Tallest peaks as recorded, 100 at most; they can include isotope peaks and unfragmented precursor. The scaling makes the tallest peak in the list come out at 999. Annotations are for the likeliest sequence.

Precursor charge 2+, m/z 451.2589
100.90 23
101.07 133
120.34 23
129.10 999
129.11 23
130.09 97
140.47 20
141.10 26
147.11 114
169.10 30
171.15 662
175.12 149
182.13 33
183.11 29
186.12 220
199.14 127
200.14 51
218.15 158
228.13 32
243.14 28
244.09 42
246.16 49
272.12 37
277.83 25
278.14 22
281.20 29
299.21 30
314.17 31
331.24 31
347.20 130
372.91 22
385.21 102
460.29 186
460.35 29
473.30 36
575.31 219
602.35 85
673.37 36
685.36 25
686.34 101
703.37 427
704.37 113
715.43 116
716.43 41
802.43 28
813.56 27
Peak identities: 171.15 [a2], 703.37 [y6], 575.31 [y5], 460.29 [y4], 175.12 [y1], 101.07 [immonium Q], 347.20 [y3], 199.14 [b2], 704.37 [y6 isotope], 686.34 [y6-NH3], 200.14 [internal-VQ-CO], 246.16 [y2], 244.09 [internal-QD], 228.13 [internal-VQ], 299.21 [a3], 802.43 [y7], 685.36 [y6-H2O]
Interpretation: VVQDITAR (high, 99%)
Precursor error: +0.4 ppm; Share of listed intensity explained: 50%; From protein: K Homology domain-containing protein (PCOR1329_LOCUS14599, A0ABN9QVL2); Position in protein: 622-629; Measured neutral mass: 900.503 Da; Residues whose order the peaks leave open: none
Apparently also in the isolation window: GKLEAAIAK (2+), giving 147.11 [y1], 186.12 [b2], 218.15 [y2], 331.24 [y3], 473.30 [y5], 602.35 [y6], 715.43 [y7]

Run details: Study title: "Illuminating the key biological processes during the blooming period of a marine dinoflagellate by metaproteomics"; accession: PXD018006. Species of origin: Prorocentrum donghaiense. Metaproteomic comparison of field-collected cells of the bloom-forming marine dinoflagellate Prorocentrum donghaiense at non-bloom, mid-bloom and late-bloom stages, asking how high biomass growth is sustained under low CO2 and inorganic nutrients. The deposited runs appear to be high-pH fractions of peptide samples. Trypsin digestion, Strata-X C18 desalting, high-pH reversed-phase fractionation into 10 fractions, each analysed twice by nano-LC-MS/MS on a Q Exactive HF, data-dependent top-30 acquisition, label-free. The sample: material: cells (field phytoplankton); setting: coastal sea, dinoflagellate bloom area; extract: tryptic peptides, high-pH reversed-phase fraction. The sample was digested using trypsin. Fragment spectra were generated by HCD and measured on Q Exactive HF.